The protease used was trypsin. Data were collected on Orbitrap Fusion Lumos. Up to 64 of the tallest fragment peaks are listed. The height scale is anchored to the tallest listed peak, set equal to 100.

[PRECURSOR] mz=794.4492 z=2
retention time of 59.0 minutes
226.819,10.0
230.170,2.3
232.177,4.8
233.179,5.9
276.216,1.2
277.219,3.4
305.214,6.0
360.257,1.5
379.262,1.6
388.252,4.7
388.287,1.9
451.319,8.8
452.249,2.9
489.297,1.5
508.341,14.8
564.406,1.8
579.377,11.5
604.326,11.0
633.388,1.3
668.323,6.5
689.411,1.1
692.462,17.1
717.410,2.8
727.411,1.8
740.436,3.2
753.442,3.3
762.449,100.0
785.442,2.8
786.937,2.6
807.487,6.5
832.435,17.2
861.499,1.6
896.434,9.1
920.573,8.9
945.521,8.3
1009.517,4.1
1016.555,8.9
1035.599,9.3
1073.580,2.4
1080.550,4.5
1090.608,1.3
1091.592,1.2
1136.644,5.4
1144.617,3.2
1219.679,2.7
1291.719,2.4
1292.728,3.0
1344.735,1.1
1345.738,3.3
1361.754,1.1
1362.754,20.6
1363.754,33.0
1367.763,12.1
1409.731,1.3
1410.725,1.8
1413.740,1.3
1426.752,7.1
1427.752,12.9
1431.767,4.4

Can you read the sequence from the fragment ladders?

The precursor at m/z 794.4492, charge 2+, has a neutral mass of 1586.884 Da.

The y ions, taken from the C-terminus, build up from water plus a proton (19.018):
y1 451.319: +432.301 = K(+304.21)
y2 508.341: +57.022 = G
y3 579.377: +71.036 = A
y4 692.462: +113.085 = L/I
y5 807.487: +115.025 = D
y6 920.573: +113.086 = L/I
y7 1035.599: +115.026 = D
y8 1136.644: +101.045 = T
Delta mass, final y ion to intact peptide (MH+): 451.25 = M(+15.99) with the terminal +304.21

With a proton (1.007) as the starting point, the b ladder from the N-terminus reads:
b1 452.249: +451.242 = M(+15.99) with the terminal +304.21
b3 668.323: +216.074 = a gap that fits D + T, or E + S (order open)
b5 896.434: +228.111 = a gap that fits D + L/I, or E + V, or M + P (order open)
b6 1009.517: +113.083 = L/I
b7 1080.550: +71.033 = A
The last b ion falls 489.33 short of MH+ minus water, which corresponds to a gap that fits G + K(+304.21) (order open)

Peptide: (tmtpro)-M(ox)TDLDLAGK(tmtpro) | calculated mass: 1586.883 Da. The mass differences alone cannot distinguish L from I.

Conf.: high
Peak assignments: 451.319 y1; 508.341 y2; 579.377 y3; 692.462 y4; 807.487 y5; 920.573 y6; 1035.599 y7; 1136.644 y8; 452.249 b1; 668.323 b3; 896.434 b5; 1009.517 b6; 1080.550 b7; 489.297 b2-CH4SO; 604.326 b3-CH4SO; 717.410 b4-CH4SO; 832.435 b5-CH4SO; 945.521 b6-CH4SO; 1016.555 b7-CH4SO; 1073.580 b8-CH4SO; 762.449 p-CH4SO++; 785.442 p-H2O++; 305.214 whole tag